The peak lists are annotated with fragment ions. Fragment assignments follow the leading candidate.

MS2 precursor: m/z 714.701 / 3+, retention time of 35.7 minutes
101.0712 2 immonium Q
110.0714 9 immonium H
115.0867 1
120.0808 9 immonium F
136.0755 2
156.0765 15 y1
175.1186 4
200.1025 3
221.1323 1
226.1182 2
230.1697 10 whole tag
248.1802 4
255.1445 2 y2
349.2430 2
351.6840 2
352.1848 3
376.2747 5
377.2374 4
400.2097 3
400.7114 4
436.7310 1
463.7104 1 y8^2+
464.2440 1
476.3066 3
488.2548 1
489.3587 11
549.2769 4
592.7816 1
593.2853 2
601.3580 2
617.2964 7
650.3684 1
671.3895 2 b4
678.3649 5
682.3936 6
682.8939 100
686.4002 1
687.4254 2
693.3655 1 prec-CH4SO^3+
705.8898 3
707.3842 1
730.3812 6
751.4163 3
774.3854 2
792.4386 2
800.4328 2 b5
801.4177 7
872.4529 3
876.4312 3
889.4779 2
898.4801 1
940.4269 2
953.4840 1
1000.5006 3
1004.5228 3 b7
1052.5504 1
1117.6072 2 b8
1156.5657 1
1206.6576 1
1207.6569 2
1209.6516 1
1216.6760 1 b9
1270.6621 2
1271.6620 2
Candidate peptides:
1. [+229.1629]-VLNDEFGIVHGQM[+15.9949]TTVH (90%)
PTMs: a TMT 6/10/11-plex tag on the N-terminus and oxidation on M13
Formula: C91[13C]4H149N24[15N]O29S
Theoretical neutral mass: 2141.0778 Da
Bond coverage: 7 of 16
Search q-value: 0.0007
Protein match: Glyceraldehyde-3-phosphate dehydrogenase (gap, A0A6P1ZHM0)

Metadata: Source organism: Oceanidesulfovibrio marinus. Recorded for this sample: run type: fraction series; strain: CS1; material: cells. Protein cleavage by trypsin. Peptides were fragmented with HCD and the spectra were recorded on Q Exactive Plus.